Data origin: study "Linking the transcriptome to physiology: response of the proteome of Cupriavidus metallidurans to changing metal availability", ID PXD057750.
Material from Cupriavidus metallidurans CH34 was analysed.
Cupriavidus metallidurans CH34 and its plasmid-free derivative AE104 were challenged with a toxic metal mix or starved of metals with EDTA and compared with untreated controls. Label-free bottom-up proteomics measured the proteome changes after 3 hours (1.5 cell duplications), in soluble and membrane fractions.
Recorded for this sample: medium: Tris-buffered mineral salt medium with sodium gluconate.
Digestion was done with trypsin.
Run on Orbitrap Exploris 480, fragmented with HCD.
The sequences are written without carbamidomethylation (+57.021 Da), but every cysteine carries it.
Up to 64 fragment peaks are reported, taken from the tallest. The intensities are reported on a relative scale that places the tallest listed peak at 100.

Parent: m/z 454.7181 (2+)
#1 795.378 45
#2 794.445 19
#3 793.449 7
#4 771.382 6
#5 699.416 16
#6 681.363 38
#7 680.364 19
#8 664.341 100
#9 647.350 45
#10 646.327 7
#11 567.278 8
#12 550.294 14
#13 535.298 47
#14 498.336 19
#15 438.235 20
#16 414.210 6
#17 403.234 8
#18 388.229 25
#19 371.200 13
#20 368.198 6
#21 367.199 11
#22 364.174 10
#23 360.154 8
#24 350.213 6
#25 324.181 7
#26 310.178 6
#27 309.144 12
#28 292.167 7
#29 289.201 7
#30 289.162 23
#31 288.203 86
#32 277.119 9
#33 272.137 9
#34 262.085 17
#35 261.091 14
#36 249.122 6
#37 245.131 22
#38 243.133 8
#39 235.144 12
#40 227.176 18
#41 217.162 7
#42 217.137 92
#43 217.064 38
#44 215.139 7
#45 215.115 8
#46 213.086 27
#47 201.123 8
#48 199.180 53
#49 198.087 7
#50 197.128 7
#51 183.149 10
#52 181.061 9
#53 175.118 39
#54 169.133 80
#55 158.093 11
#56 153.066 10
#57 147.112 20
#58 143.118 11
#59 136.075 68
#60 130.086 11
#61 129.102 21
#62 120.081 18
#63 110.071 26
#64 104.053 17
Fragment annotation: y1 175.118 | y2 288.203 | y3 403.234 | y4 550.294 | y5 647.350 | y5²⁺ 324.181 | b2 262.085 | y1-NH3 158.093 | b2-CH4SO 198.087 | imm(M) 104.053 | imm(F) 120.081
Sequence: M[+15.9949]NPFDIR
Certainty: 99%
Monoisotopic mass: 907.4222 Da | Matched intensity: 20% | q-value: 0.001 | Protein: 2-C-methyl-D-erythritol 2,4-cyclodiphosphate synthase (ispF, Q1LLZ4) | Species: Cupriavidus metallidurans | Measured neutral mass: 907.422 Da
Likely co-fragmented peptide: ILLEAGYK, 2+, precursor 453.77. Ions: y1 147.112 | b2 227.176 | y2 310.178 | y3 367.199 | y4 438.235 | y5 567.278 | y6 680.364 | y7 793.449